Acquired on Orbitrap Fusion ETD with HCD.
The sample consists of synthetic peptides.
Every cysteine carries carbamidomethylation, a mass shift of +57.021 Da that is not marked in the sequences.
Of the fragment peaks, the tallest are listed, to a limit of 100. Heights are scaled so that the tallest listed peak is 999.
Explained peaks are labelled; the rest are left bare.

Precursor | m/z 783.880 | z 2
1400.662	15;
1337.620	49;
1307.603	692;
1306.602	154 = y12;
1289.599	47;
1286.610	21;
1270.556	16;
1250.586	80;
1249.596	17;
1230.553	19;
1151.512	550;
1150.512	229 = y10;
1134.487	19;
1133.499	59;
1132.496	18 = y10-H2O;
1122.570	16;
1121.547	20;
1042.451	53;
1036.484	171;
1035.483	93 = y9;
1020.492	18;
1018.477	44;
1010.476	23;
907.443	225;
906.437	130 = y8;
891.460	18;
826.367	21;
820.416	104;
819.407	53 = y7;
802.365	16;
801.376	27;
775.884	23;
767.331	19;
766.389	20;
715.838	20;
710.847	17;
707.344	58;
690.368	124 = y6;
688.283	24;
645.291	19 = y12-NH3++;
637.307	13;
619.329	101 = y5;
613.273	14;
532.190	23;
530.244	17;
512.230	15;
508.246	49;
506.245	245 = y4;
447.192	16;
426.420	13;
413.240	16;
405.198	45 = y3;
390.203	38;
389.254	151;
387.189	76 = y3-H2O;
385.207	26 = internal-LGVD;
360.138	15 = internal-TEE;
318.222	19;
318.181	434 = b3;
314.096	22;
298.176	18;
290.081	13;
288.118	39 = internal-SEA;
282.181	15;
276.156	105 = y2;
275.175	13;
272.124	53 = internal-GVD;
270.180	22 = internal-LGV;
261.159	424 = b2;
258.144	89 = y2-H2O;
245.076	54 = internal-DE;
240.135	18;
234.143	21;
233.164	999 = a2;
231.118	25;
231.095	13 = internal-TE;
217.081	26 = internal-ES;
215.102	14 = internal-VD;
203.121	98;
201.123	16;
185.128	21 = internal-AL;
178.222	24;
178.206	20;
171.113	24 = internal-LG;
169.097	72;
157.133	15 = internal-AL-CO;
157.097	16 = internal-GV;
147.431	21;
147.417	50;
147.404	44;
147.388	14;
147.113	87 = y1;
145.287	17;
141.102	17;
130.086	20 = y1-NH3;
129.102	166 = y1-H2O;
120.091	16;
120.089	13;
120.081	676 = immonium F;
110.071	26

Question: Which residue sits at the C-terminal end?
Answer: K (lysine).

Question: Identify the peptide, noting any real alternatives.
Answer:
  FLGVDESEALTEEK - 99%

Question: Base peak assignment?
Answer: Peak m/z 233.164 -> a2: the first 2 residues (FL), charge 1+, minus CO.